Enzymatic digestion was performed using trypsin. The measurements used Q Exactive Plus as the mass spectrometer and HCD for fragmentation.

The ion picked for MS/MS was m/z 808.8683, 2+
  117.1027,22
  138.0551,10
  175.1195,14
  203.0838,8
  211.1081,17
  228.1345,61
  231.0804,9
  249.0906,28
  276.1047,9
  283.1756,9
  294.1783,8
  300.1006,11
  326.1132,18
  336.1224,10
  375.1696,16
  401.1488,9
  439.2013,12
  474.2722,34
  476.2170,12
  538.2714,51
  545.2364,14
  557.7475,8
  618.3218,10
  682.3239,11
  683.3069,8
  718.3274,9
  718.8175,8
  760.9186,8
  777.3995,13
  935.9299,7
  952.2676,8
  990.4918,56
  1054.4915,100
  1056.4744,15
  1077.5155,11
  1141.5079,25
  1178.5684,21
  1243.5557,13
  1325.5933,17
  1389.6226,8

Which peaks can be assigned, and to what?
y2 +FK: 294.1783
y4 +PM(+15.99): 538.2714
y6 +GS: 682.3239
y10: 1054.4915
y11 +S: 1141.5079
y13 +M(+15.99)T: 1389.6226
b2 +VQ: 228.1345
b3 +M(+15.99): 375.1696
b4 +T: 476.2170
y4-CH4SO: 474.2722
y6-CH4SO: 618.3218
y10-CH4SO: 990.4918
y11-CH4SO: 1077.5155
y12-CH4SO: 1178.5684
b2-NH3: 211.1081
b5-H2O: 545.2364
internal M(+15.99)T-H2O: 231.0804
internal M(+15.99)T: 249.0906
internal M(+15.99)TS: 336.1224

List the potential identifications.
{"VQM(+15.99)TSPSSTGSPM(+15.99)FK": "99%"}